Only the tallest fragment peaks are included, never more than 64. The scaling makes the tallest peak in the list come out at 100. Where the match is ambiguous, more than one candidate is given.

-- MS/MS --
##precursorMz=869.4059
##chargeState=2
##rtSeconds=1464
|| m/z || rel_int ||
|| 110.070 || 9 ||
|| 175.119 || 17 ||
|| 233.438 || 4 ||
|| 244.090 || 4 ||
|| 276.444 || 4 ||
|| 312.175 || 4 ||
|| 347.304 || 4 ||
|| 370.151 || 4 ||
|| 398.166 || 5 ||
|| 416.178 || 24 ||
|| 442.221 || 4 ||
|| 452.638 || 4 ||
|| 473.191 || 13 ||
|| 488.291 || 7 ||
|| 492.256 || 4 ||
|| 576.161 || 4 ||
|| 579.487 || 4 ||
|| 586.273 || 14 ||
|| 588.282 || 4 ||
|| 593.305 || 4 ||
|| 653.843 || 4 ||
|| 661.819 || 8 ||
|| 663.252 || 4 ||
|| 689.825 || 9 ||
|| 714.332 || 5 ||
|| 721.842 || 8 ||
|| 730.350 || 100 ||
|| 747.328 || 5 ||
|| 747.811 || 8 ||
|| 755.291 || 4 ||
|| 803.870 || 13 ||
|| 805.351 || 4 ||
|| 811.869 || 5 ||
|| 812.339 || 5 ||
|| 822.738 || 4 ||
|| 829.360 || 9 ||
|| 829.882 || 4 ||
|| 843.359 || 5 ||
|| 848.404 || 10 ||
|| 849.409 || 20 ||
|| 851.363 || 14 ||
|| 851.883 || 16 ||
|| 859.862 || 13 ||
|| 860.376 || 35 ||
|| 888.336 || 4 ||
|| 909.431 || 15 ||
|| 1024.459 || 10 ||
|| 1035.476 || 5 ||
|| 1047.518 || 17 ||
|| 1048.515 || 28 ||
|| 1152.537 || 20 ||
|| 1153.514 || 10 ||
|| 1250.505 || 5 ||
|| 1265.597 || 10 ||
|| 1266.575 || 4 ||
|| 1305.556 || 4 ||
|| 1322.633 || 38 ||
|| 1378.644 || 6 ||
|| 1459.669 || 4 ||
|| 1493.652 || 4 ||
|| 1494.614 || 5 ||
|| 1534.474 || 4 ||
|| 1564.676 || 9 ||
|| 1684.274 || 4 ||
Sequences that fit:
* MFHGIQDYEENKAR - firm
Calculated mass: 1736.7941 Da | Matched intensity: 58% | Backbone bonds with an ion: 9 of 13 | Order not fixed by the main ion series: Y8-E10, N11-A13
Explained peaks: y12(2+) (730.350) | y11 (1322.633) | precursor-18(2+) (860.376) | b3 (416.178) | y9 (1152.537) | y1 (175.119) | y7 (909.431) | b5 (586.273) | y13(2+) (803.870) | b4 (473.191) | y8 (1024.459) | y10 (1265.597) | b7 (829.360) | imm(H) (110.070) | y11(2+) (661.819) | y12-17(2+) (721.842) | y4 (488.291) | b6 (714.332) | b7-17 (812.339) | b10 (1250.505) | b3-18 (398.166) | int. QD (244.090) | y12 (1459.669)

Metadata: Fragmentation type: HCD. No biological sample was used; the peptides were synthesised.